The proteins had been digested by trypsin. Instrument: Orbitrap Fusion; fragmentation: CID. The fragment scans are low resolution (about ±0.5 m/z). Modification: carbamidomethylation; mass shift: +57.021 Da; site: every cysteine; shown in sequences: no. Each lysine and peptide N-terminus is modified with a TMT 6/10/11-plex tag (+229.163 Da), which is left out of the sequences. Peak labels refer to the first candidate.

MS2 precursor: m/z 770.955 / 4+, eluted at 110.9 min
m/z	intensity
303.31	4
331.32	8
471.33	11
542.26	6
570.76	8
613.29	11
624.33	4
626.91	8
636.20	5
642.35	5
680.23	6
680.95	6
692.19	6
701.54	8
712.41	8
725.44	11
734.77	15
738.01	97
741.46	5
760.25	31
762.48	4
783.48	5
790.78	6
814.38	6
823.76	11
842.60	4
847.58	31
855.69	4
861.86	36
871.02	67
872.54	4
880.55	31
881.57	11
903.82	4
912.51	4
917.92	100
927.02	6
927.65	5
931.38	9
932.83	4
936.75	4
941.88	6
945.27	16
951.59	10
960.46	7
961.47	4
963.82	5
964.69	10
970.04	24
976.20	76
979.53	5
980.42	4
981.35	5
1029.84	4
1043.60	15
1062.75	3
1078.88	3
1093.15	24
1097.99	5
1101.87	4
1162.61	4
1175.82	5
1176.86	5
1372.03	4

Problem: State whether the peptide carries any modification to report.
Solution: None.

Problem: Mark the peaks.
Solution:
331.32 b1
471.33 y4
542.26 y5
613.29 y6
626.91 y18 3+
642.35 b4
712.41 y7
734.77 b18 3+
738.01 y21 3+
741.46 b5
783.48 y8
823.76 b21 3+
842.60 a6
847.58 y24 3+ or b22 3+
855.69 b13 2+
861.86 y17 2+
871.02 b23 3+
880.55 y9
881.57 y9 isotope
917.92 y26 3+
931.38 y18-NH3 2+
970.04 b26 3+
979.53 y10
1175.82 y12

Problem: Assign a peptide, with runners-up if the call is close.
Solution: TPLTVEAYVRPPRPVPVVPAVAAPAQR
Reliability: 0.99

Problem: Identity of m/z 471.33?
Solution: At m/z 471.33 the ion is y4, which denotes the last 4 residues (PAQR), charge 1+.

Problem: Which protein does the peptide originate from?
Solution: Ribosome production factor 1 (PAPYR_6219, A0ABQ8UI52), residues 604 to 630.

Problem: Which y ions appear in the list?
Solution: y4, y5, y6, y7, y8, y9, y10, y12, y17, y18, y21 and y26.

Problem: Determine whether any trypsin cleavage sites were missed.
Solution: There are none.